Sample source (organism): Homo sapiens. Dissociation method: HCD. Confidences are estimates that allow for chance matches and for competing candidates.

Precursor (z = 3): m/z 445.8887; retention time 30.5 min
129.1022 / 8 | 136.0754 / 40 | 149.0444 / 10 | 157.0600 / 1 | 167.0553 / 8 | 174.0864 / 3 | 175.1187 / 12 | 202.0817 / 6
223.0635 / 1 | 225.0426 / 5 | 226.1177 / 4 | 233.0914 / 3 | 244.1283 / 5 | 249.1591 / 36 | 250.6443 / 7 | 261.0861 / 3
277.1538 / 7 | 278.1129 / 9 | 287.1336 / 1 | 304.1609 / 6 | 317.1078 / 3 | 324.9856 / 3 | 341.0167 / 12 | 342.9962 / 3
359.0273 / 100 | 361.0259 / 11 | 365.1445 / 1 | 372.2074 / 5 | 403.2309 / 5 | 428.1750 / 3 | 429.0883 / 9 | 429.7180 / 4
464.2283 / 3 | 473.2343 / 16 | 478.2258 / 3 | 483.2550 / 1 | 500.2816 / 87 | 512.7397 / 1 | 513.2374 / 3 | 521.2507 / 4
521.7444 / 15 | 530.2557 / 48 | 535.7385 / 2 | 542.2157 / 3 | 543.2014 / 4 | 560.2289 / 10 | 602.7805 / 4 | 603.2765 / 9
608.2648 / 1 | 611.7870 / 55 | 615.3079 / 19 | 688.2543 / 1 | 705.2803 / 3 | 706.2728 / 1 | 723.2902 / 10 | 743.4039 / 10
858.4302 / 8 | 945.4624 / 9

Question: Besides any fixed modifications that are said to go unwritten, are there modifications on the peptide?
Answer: Negative.

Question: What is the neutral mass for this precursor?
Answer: It comes to 1334.644 Da, via (m/z − 1.00728) × 3.

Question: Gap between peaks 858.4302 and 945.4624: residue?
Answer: The match is serine (S): gap 87.0322, residue mass 87.0320.

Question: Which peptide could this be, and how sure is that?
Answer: IYNSDKDPVER
Match probability: 99%

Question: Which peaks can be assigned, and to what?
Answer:
500.2816	y4
611.7870	y10++
530.2557	y9++
136.0754	immonium Y
249.1591	a2
615.3079	y5
473.2343	y8++
521.7444	y9-NH3++
175.1187	y1
743.4039	y6
945.4624	y8
603.2765	y10-NH3++
278.1129	int(YN)
858.4302	y7
277.1538	b2
250.6443	y4++
202.0817	int(NS)
304.1609	y2
244.1283	int(DK)
403.2309	y3
372.2074	y6++
521.2507	y9-H2O++
429.7180	y7++
602.7805	y10-H2O++
174.0864	int(NS-CO)
317.1078	int(NSD)
464.2283	y8-H2O++
478.2258	b4
483.2550	y4-NH3
287.1336	y2-NH3
365.1445	int(YNS)

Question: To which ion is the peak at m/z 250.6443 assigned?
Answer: m/z 250.6443: y4++, the last 4 residues (PVER), charge 2+.

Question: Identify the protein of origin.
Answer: Kinesin-like protein KIF1B (KIF1B, O60333), residues 1732 to 1742.